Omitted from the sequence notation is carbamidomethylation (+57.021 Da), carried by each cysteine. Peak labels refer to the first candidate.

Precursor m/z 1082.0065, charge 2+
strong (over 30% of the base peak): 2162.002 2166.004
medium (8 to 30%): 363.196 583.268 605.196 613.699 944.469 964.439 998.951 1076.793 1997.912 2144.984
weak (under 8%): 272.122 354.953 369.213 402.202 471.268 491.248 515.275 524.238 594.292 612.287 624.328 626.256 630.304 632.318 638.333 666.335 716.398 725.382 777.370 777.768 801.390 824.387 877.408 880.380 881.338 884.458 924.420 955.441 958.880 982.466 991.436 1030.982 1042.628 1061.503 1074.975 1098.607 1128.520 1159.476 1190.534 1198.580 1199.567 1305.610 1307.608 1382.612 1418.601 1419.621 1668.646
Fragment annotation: 363.196 [y3 +TSR], 491.248 [y4 +Q], 638.333 [y5 +F], 801.390 [y6 +Y], 964.439 [y7 +Y], 1190.534 [y9 +PE], 1419.621 [y11 +DN], 515.275 [b5], 630.304 [b6 +D], 1198.580 [b11], 369.213 [b4-H2O], 612.287 [b6-H2O], 725.382 [b7-H2O], 955.441 [b9-NH3]
Proposed peptide: ITTAQDIDNPEYYFQTSR with an M+1 precursor
Reliability: strong, 90%
Could also be: none
Mods: none
Chemical formula: C95H140N24O34
Share of listed intensity explained: 16%
Backbone bonds with an ion: 9 of 17

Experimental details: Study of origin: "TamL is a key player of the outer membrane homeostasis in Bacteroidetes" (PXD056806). The sample was obtained from Flavobacterium johnsoniae. The sample: medium: CYE medium. Proteins were digested with trypsin. Instrument of acquisition: timsTOF Pro.